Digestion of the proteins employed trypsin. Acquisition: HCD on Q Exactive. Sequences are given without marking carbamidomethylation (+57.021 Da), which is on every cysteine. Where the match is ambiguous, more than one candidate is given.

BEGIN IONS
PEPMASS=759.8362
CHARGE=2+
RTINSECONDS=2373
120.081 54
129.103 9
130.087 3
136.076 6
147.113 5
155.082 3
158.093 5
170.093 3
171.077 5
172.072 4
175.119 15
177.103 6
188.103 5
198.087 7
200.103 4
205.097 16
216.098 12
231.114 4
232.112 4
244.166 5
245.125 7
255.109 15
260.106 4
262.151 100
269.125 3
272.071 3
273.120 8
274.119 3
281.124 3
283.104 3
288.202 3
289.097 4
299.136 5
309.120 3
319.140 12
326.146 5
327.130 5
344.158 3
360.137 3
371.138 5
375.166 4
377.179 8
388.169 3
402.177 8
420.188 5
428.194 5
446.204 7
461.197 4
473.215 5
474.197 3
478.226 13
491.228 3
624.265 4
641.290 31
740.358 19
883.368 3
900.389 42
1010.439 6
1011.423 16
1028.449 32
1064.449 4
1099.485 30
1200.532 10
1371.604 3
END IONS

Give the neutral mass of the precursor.
Using (m/z − 1.00728) × 2, the mass is 1517.658 Da.

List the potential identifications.
FGNTAQCVYTDSR (high)

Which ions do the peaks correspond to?
* 175.119 = y(1)
* 262.151 = y(2)
* 377.179 = y(3)
* 478.226 = y(4)
* 641.290 = y(5)
* 740.358 = y(6)
* 900.389 = y(7)
* 1028.449 = y(8)
* 1099.485 = y(9)
* 1200.532 = y(10)
* 1371.604 = y(12)
* 205.097 = b(2)
* 319.140 = b(3)
* 420.188 = b(4)
* 491.228 = b(5)
* 158.093 = y(1)-17
* 245.125 = y(2)-17
* 461.197 = y(4)-17
* 624.265 = y(5)-17
* 883.368 = y(7)-17
* 1010.439 = y(8)-18
* 1011.423 = y(8)-17
* 402.177 = b(4)-18
* 473.215 = b(5)-18
* 474.197 = b(5)-17
* 177.103 = a(2)
* 172.072 = internal GN
* 188.103 = internal NT-28
* 198.087 = internal NT-18
* 200.103 = internal AQ
* 216.098 = internal NT
* 232.112 = internal CV-28
* 255.109 = internal GNT-18
* 260.106 = internal CV
* 273.120 = internal GNT
* 289.097 = internal QC
* 344.158 = internal GNTA
* 360.137 = internal AQC
* 120.081 = F immonium
* 136.076 = Y immonium

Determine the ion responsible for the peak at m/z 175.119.
m/z 175.119 is assigned as y(1), that is, the last residue (R), charge 1+.